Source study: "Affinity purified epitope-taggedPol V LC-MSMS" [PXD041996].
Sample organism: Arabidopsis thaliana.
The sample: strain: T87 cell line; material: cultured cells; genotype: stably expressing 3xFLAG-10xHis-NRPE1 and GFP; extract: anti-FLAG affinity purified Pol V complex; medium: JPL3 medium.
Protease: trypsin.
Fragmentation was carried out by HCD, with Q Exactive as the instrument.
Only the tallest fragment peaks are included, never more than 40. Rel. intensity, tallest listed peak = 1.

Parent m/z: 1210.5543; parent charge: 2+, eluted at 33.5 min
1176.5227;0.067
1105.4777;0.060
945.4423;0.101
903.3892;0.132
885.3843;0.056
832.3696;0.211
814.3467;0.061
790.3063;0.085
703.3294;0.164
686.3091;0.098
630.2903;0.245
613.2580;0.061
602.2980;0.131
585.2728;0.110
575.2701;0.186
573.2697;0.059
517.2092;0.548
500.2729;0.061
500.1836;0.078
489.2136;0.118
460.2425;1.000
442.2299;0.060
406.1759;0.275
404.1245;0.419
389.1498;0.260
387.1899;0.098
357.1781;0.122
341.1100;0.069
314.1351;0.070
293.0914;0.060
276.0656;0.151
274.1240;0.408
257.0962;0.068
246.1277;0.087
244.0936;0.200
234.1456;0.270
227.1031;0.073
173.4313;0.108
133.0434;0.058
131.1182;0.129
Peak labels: y4 = 460.2425 | b4 = 517.2092 | internal C[Carbamidomethyl]DQ = 404.1245 | b2 = 274.1240 | y2 = 234.1456 | b3 = 389.1498 | b5 = 630.2903 | y7 = 832.3696 | internal DQ = 244.0936 | y5 = 575.2701 | y6 = 703.3294 | internal C[Carbamidomethyl]D = 276.0656 | b8 = 903.3892 | a5 = 602.2980 | internal DQI = 357.1781 | a4 = 489.2136 | y8 = 945.4423 | y6-NH3 = 686.3091 | internal ISDA = 387.1899 | a2 = 246.1277 | b4-NH3 = 500.1836 | internal PE = 227.1031 | internal PES = 314.1351 | y10 = 1176.5227 | b7-H2O = 814.3467 | b5-NH3 = 613.2580 | y9 = 1105.4777 | y4-H2O = 442.2299 | imm(C(cam)) = 133.0434 | b8-H2O = 885.3843
First choice: LC[Carbamidomethyl]DQISDAILDAC[Carbamidomethyl]LEQDPESK (99%)
Modifications: carbamidomethylation on C2 and carbamidomethylation on C13
Calculated monoisotopic mass: 2419.0883 Da
Stretches of unproven order: L1-C2, S6-A8, I9-D11, P18-E19, S20-K21